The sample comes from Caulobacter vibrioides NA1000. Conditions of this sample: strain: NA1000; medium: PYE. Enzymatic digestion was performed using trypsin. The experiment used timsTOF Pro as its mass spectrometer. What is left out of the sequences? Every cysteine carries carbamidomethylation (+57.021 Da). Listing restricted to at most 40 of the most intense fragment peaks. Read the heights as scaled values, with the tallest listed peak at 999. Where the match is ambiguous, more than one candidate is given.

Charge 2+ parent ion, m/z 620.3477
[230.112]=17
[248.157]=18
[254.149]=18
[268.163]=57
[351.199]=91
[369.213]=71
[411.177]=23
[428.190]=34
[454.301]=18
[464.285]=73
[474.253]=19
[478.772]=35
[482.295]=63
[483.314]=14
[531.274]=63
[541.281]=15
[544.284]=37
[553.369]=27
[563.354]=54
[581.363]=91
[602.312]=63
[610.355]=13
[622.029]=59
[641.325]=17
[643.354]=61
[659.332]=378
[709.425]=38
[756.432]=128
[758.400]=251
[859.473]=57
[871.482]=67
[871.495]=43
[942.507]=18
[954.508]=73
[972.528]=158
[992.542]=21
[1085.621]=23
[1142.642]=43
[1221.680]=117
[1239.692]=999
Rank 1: PGLTIVGAGPETK
Posterior probability: 99%
Chemical formula: C55H94N14O18; Theoretical neutral mass: 1238.6871 Da; Precursor error: -5.0 ppm; Bond coverage: 10 of 12; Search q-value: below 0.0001; Protein: Valine--tRNA ligase (valS, Q9A8N3)
Marked peaks: 1239.692 [precursor], 659.332 [y7], 758.400 [y8], 972.528 [y10], 351.199 [b4-18], 581.363 [b6], 954.508 [y10-18], 464.285 [b5-18], 369.213 [b4], 531.274 [y5], 482.295 [b5], 602.312 [y6], 268.163 [b3], 563.354 [b6-18], 1142.642 [y12], 871.495 [y9], 709.425 [b8], 553.369 [a6], 1085.621 [y11], 992.542 [b11], 474.253 [y4], 248.157 [y2], 454.301 [a5], 641.325 [y7-18]